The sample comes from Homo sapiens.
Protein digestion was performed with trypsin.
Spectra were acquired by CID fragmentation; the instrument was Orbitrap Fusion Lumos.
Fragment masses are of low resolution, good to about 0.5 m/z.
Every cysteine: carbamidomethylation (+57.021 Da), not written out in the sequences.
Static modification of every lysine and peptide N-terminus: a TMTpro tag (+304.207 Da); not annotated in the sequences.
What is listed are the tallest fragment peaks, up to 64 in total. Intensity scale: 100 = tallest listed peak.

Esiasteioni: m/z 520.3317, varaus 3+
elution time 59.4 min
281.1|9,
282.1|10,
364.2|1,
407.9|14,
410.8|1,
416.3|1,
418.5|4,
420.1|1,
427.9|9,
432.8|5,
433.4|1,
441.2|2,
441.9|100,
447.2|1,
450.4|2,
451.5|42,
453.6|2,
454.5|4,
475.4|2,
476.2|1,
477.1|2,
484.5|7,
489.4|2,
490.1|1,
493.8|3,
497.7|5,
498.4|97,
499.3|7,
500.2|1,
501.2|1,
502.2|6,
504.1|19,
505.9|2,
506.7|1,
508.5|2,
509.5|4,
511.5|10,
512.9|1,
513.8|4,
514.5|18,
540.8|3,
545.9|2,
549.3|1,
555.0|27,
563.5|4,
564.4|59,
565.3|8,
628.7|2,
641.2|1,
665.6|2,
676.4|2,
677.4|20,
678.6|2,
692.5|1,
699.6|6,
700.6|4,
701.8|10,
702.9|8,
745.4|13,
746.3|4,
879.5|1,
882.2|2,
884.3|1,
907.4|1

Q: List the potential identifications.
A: LTPEHLIK, probability 0.95

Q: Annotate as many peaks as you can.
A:
y4²⁺: 407.9
b5²⁺: 441.9
y1: 451.5
b6²⁺: 498.4
precursor-H2O³⁺: 514.5
b7²⁺: 555.0
y2: 564.4
y2+i: 565.3
y3: 677.4
y3+i: 678.6
b4: 745.4
b4+i: 746.3

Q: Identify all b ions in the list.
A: b4, b5, b6 and b7.

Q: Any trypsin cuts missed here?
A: None were missed.

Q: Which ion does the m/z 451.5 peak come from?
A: The peak at m/z 451.5 comes from y1, that is, the last residue (K), charge 1+.